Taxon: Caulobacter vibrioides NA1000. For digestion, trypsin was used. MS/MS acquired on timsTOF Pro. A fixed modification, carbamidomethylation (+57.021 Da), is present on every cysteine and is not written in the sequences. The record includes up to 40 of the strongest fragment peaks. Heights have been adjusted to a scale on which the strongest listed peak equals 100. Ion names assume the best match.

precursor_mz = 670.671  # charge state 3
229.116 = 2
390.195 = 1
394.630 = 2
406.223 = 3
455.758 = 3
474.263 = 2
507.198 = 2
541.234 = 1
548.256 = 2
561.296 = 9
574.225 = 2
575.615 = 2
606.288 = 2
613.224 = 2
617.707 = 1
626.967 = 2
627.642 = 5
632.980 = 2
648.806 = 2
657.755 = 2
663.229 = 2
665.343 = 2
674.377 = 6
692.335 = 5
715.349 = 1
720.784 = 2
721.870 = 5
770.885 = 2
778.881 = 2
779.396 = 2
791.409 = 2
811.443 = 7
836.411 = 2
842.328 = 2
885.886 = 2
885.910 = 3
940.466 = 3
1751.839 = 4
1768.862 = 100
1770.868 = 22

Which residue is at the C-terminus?
That is arginine (R).

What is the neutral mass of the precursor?
Evaluating 3 × (m/z − 1.00728) gives 2008.991 Da.

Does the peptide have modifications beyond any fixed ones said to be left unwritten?
No, none.

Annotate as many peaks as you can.
y(4) = 474.263; y(5) = 561.296; y(6) = 674.377; y(7) = 811.443; y(7) 2+ = 406.223; y(8) 2+ = 455.758; y(14) 2+ = 721.870; y(15) 2+ = 778.881; y(16) 2+ = 836.411; y(17) = 1768.862; y(18) 3+ = 632.980; y(17)-NH3 = 1751.839; y(18)-NH3 2+ = 940.466; int VE = 229.116

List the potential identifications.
{"IQPDNGGGDVFVHISAVER": "very high, 99%"}